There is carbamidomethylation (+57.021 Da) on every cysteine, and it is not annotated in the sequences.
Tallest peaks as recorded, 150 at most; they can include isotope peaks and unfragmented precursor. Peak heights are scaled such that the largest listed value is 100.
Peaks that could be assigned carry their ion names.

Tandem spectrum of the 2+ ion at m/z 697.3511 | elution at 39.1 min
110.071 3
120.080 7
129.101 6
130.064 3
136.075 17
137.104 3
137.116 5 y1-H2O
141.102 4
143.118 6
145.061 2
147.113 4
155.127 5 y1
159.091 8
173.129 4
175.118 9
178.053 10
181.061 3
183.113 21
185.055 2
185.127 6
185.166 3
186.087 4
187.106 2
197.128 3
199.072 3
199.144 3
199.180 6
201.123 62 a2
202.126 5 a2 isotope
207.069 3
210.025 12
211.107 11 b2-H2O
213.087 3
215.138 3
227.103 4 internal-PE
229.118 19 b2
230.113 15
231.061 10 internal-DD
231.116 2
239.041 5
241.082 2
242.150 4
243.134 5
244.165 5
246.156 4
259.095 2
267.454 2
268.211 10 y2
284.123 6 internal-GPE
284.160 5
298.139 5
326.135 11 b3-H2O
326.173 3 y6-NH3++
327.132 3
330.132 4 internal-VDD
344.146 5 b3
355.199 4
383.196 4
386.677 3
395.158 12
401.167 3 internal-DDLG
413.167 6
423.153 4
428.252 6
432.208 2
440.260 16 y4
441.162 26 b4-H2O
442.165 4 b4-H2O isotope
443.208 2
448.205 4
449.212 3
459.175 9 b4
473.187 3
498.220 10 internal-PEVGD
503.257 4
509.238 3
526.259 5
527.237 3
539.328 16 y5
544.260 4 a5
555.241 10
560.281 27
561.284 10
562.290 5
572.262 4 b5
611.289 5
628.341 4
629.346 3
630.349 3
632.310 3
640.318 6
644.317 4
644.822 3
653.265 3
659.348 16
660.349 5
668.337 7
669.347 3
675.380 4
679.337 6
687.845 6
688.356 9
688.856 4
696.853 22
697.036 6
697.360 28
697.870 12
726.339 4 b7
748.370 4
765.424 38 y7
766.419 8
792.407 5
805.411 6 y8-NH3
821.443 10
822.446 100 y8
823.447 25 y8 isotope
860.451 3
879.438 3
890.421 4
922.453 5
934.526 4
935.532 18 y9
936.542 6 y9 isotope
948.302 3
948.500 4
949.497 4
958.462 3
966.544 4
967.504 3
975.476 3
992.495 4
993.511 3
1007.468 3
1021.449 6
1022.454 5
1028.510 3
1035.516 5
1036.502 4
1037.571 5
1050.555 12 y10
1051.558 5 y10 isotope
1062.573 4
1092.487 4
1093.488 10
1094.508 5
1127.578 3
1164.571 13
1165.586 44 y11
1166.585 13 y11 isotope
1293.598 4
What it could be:
1. EVDDLGPEVGDIK[Label:13C(6)15N(2)] | confident
Modifications: a heavy SILAC label on K13; Monoisotopic mass: 1392.6864 Da; Intensity explained: 45%; From protein: ATP-dependent RNA helicase DHX15 (DHX15, O43143); Species: Homo sapiens; Neutral mass: 1392.688 Da

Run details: Origin (species): Homo sapiens. Conditions of this sample: strain: PC-3; material: cells; extract: streptavidin pull-down of APEX-biotinylated proteins; silac mix: light empty-vector APEX control and heavy APEX-G3BP1. Proteolysis was carried out with trypsin. Instrument used: Orbitrap Fusion Lumos. Fragmentation used: HCD.